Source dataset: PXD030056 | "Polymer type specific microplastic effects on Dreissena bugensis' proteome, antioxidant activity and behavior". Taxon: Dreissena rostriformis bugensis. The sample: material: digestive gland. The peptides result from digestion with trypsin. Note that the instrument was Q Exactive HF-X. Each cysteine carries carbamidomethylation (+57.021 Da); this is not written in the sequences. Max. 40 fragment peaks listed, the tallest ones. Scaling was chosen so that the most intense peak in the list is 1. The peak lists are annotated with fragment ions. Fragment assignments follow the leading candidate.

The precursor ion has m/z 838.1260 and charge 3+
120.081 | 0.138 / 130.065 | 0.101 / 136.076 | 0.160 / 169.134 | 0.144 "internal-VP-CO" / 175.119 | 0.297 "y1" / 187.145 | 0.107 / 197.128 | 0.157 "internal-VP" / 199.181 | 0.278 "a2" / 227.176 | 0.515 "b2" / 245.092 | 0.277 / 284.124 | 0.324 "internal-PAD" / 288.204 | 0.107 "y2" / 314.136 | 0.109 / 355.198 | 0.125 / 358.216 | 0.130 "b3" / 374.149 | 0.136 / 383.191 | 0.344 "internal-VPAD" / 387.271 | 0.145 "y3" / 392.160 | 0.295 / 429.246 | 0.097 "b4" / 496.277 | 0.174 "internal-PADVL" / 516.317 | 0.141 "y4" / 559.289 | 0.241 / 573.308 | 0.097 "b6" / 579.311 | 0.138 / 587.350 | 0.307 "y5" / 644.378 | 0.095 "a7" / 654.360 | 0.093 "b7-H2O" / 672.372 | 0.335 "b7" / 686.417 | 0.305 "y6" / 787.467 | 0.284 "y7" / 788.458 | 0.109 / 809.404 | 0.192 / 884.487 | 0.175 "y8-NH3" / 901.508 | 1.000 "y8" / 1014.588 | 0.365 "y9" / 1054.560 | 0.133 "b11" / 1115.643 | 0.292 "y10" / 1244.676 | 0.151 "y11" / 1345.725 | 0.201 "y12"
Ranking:
1. ILMASGVPADVLTETINTVAEVIR 99%
Mods: none
Molecular formula: C110H190N28O36S
Precursor mass error: -2.2 ppm
Share of listed intensity explained: 76%
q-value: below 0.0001
From protein: General vesicular transport factor p115 (DPMN_035638, A0A9D4M7N3)
Precursor neutral mass: 2511.356 Da
Order not shown by the fragments: S5-G6, P8-V11